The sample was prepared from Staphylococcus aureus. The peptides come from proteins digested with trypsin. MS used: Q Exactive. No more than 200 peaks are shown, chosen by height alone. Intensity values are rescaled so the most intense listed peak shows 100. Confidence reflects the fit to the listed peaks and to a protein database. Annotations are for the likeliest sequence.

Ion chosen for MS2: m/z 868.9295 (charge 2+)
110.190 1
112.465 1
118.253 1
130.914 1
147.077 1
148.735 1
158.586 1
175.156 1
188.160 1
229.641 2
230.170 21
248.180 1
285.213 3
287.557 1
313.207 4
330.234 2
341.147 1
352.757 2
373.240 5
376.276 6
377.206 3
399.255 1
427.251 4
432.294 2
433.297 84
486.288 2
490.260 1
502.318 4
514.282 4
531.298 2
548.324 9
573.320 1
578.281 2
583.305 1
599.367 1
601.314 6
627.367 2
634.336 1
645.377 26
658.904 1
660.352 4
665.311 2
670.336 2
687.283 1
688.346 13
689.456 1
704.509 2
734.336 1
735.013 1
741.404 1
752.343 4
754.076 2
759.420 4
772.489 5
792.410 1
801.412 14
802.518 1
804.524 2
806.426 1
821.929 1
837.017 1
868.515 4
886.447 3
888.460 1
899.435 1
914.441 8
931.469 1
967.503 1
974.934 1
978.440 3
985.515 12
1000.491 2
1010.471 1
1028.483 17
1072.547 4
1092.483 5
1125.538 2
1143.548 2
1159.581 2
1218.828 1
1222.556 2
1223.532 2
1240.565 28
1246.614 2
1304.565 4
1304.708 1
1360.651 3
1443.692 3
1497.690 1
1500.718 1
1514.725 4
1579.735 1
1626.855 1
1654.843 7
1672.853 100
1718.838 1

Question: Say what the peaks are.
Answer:
ion	m/z
y1	376.28
y2	433.30
y3	548.32
y4	645.38
y5	759.42
y6	888.46
y7	985.52
y8	1072.55
y9	1159.58
y10	1246.61
y11	1360.65
b1	377.21
b3	578.28
b4	665.31
b5	752.34
b7	978.44
b8	1092.48
b10	1304.57
y3-17	531.30
y4-18	627.37
y7-18	967.50
b2-64	427.25
b3-64	514.28
b4-64	601.31
b5-64	688.35
b5-18	734.34
b7-64	914.44
b8-64	1028.48
b9-64	1125.54
b10-64	1240.57
internal-PEN	341.15
whole tag	230.17

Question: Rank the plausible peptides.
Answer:
  [TMT6plex]-M[Oxidation]NSSSPENPN[Deamidated]GK[TMT6plex] - very high, 99%

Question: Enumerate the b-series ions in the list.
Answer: b1, b3, b4, b5, b7, b8 and b10.

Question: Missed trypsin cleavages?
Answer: Zero missed sites.

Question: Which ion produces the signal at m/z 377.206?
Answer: m/z 377.206 is assigned as b1, that is, the first residue (M), charge 1+.